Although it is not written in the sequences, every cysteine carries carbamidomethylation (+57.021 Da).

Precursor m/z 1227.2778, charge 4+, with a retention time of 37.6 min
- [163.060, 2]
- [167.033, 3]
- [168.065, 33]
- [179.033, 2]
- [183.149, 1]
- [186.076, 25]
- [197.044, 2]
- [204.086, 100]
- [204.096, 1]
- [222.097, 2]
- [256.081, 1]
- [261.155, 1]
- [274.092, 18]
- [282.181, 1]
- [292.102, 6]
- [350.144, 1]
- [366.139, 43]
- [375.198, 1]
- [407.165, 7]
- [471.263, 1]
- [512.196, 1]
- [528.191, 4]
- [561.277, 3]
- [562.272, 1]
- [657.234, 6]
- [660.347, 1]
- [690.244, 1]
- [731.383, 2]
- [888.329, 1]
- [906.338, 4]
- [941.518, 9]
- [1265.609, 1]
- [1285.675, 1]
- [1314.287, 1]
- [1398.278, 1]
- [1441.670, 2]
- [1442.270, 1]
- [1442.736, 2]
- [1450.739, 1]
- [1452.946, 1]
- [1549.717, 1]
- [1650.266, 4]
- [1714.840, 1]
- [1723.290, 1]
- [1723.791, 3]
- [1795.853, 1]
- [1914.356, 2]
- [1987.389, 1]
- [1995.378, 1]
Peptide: M[+15.9949]HYDQSQPPYYNVTAMNVPIAVWNGGK with an N-glycan of about 1810 Da, composition not settled 90%
Precursor neutral mass: 4905.082 Da
What each peak is:
| m/z | ion |
|---|---|
| 261.155 | y3 |
| 375.198 | y4 |
| 561.277 | y5 |
| 660.347 | y6 |
| 731.383 | y7 |
| 941.518 | y9 |
| 471.263 | y9 2+ |
| 1285.675 | y12 |
| 906.338 | b7 |
| 888.329 | b7-H2O |
| 168.065 | HexNAc-2H2O oxonium |
| 186.076 | HexNAc-H2O oxonium |
| 204.086 | HexNAc oxonium |
| 366.139 | HexHexNAc oxonium |
| 512.196 | HexHexNAcFuc oxonium |
| 528.191 | Hex2HexNAc oxonium |
| 1650.266 | Y1 2+ |
| 1723.290 | Y1+Fuc 2+ |
| 282.181 | internal PIA |
| 1723.791 | Y1+Fuc 2+ iso1 |

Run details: Tissue samples come in paired C and N pieces from nine donors (G2–G10), possibly cancer and adjacent normal tissue. Plasma and RB samples were processed in triplicate with additional pretreatment variants (SMSC, RPR). Enzymatic digestion was performed using trypsin. Fragment ions were generated by HCD.